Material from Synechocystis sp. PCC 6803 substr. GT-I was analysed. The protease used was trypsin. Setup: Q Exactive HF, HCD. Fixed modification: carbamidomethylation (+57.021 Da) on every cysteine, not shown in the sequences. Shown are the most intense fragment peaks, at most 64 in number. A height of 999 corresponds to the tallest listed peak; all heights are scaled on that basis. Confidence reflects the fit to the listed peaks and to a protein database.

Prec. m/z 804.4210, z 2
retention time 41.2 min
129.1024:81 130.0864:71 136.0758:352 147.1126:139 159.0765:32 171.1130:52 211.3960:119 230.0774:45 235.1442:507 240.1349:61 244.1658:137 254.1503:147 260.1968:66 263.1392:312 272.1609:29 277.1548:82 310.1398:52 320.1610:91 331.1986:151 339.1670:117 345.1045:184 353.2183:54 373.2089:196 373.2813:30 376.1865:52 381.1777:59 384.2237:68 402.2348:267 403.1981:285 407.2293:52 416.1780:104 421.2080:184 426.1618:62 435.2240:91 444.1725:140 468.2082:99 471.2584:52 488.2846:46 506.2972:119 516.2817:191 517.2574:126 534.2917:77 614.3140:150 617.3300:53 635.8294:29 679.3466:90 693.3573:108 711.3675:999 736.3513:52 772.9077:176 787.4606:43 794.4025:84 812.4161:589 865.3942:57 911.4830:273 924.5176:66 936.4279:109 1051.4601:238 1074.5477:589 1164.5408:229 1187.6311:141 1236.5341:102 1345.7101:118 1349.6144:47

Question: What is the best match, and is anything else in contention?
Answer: YVGTIYVTPPN(+0.98)ASPK
Est. probability: 0.99
Runners-up: none

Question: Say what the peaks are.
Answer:
147.11 → y1 +K
244.17 → y2 +P
331.20 → y3 +S
402.23 → y4 +A
517.26 → y5 +N(+0.98)
614.31 → y6 +P
711.37 → y7 +P
812.42 → y8 +T
911.48 → y9 +V
1074.55 → y10 +Y
1187.63 → y11 +I
1345.71 → y13 +GT
263.14 → b2 +YV
320.16 → b3 +G
421.21 → b4 +T
534.29 → b5 +I
129.10 → y1-H2O
130.09 → y1-NH3
384.22 → y4-H2O
693.36 → y7-H2O
794.40 → y8-H2O
403.20 → b4-H2O
516.28 → b5-H2O
679.35 → b6-H2O
235.14 → a2
506.30 → a5
159.08 → int. GT
254.15 → int. GTI-H2O
272.16 → int. GTI
277.15 → int. IY
310.14 → int. PPN(+0.98)
381.18 → int. PPN(+0.98)A
435.22 → int. GTIY
468.21 → int. PPN(+0.98)AS
136.08 → immonium Y

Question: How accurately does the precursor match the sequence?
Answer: The m/z should be 804.4194 in theory, so the error is +2.0 ppm.